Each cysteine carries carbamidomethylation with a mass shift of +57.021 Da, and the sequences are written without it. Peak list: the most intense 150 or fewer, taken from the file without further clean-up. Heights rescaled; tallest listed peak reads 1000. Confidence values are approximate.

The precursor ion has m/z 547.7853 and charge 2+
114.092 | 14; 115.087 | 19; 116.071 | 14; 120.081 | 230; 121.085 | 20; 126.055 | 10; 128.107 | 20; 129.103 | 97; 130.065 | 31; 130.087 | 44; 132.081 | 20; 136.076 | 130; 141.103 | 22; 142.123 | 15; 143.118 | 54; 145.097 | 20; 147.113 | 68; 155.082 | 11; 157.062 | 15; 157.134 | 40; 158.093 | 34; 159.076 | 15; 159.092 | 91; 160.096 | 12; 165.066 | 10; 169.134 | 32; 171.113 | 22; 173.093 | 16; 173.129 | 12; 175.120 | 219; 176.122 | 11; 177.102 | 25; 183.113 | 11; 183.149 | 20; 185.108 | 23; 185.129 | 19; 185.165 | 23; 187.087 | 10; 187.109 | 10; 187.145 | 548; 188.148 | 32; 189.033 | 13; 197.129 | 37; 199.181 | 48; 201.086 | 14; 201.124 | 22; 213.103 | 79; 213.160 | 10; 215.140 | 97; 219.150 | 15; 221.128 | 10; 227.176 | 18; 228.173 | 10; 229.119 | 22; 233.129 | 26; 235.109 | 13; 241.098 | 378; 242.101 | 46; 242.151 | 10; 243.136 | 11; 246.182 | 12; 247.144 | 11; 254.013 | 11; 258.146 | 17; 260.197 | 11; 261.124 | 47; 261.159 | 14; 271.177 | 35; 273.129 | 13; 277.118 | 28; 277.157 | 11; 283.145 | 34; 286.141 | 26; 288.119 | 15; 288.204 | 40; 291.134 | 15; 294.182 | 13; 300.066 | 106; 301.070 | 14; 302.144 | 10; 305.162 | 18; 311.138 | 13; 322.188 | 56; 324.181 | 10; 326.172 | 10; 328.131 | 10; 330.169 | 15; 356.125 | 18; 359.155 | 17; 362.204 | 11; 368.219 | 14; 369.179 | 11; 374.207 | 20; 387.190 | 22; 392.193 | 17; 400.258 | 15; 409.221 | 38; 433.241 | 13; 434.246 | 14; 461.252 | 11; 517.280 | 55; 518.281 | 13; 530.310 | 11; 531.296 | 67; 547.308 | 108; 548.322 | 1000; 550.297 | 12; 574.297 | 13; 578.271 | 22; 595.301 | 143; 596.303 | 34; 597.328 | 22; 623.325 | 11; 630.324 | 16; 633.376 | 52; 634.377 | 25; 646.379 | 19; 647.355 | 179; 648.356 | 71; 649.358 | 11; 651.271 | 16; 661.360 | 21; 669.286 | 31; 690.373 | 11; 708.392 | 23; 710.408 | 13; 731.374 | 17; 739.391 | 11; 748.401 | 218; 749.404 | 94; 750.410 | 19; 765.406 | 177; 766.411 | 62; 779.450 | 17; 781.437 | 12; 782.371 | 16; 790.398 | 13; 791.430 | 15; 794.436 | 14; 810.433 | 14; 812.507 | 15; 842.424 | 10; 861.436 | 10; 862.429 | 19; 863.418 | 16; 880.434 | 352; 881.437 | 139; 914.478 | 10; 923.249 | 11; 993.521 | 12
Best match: TLDGIWSFR
Probability: 0.99
Chemical formula: C51H75N13O14 | Error: +0.4 ppm | Matched intensity: 38% | Backbone bonds with an ion: 8 of 8 | Order not fixed by the main ion series: none
What each peak is:
* 175.120 = y1 +R
* 322.188 = y2 +F
* 409.221 = y3 +S
* 595.301 = y4 +W
* 708.392 = y5 +I
* 765.406 = y6 +G
* 880.434 = y7 +D
* 993.521 = y8 +L
* 215.140 = b2 +TL
* 330.169 = b3 +D
* 387.190 = b4 +G
* 158.093 = y1-NH3
* 305.162 = y2-NH3
* 392.193 = y3-NH3
* 578.271 = y4-NH3
* 690.373 = y5-H2O
* 862.429 = y7-H2O
* 197.129 = b2-H2O
* 369.179 = b4-H2O
* 187.145 = a2
* 143.118 = internal GI-CO
* 171.113 = internal GI
* 201.124 = internal LD-CO
* 229.119 = internal LD
* 235.109 = internal SF
* 286.141 = internal LDG
* 120.081 = Imm-F
* 159.092 = Imm-W
* 121.085 = Imm-F isotope
* 160.096 = Imm-W isotope
* 176.122 = y1 isotope
* 188.148 = a2 isotope
* 596.303 = y4 isotope
* 766.411 = y6 isotope
* 881.437 = y7 isotope

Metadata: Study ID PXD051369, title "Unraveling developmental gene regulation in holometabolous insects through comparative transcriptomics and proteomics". The sample comes from Bombyx mori. Sample details: material: whole animal; time: pupa, day 3 post-pupation; stage: pupa. Peptides were produced with trypsin as the protease. Instrument used: Orbitrap Exploris 480. Fragmentation used: HCD.